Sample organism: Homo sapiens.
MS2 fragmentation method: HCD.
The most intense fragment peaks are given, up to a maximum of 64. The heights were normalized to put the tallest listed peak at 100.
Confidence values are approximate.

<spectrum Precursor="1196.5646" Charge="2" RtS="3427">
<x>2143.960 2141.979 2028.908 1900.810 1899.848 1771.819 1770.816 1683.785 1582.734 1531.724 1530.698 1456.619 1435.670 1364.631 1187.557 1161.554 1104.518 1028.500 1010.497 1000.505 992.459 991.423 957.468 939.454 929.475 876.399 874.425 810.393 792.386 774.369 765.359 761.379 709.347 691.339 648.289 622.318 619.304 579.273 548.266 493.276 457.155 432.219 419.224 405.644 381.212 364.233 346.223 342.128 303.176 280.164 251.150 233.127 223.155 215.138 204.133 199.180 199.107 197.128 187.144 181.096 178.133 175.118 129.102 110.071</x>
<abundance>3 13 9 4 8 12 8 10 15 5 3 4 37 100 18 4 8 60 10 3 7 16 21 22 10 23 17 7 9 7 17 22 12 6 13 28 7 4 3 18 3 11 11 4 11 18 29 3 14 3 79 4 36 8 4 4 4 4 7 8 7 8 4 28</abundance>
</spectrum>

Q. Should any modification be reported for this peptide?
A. None.

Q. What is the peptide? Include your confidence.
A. HLLEESTFAPYIDDLSEEQR
Probability: 99%

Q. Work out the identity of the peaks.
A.
175.12: y_1 +R
303.18: y_2 +Q
432.22: y_3 +E
648.29: y_5 +SE
761.38: y_6 +L
876.40: y_7 +D
991.42: y_8 +D
1104.52: y_9 +I
1364.63: y_11 +PY
1435.67: y_12 +A
1582.73: y_13 +F
1683.79: y_14 +T
1770.82: y_15 +S
1899.85: y_16 +E
2028.91: y_17 +E
2141.98: y_18 +L
251.15: b_2 +HL
364.23: b_3 +L
493.28: b_4 +E
622.32: b_5 +E
709.35: b_6 +S
810.39: b_7 +T
957.47: b_8 +F
1028.50: b_9 +A
346.22: b_3-H2O
691.34: b_6-H2O
792.39: b_7-H2O
939.45: b_8-H2O
1010.50: b_9-H2O
223.16: a_2
929.48: a_8
1000.51: a_9
1187.56: parent-H2O++
110.07: H immonium
1771.82: y_15 isotope